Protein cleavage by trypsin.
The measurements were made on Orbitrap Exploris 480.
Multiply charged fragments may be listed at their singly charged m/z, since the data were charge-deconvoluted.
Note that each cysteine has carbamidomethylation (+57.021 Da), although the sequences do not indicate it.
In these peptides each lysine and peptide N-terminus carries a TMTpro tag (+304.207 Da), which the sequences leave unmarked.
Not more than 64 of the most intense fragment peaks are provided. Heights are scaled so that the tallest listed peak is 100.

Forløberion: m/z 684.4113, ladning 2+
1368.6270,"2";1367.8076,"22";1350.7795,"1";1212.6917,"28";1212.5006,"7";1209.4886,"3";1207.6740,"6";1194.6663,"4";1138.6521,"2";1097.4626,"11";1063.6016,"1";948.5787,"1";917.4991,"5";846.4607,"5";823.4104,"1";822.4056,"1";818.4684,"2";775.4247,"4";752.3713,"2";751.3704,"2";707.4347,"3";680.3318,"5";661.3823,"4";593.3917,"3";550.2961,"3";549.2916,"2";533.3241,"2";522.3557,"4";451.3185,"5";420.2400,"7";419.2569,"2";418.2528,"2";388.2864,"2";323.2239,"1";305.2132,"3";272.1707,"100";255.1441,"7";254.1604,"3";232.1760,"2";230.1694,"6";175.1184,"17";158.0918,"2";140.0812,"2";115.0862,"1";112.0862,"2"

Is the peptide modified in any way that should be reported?
No, none.

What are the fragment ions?
451.3185: y1
522.3557: y2
593.3917: y3
707.4347: y4
418.2528: y5++
948.5787: y6
420.2400: b1
533.3241: b2
661.3823: b3
775.4247: b4
846.4607: b5
917.4991: b6
818.4684: y5-NH3
1367.8076: precursor
305.2132: cleaved tag

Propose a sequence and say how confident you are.
DLQNAAK, almost certain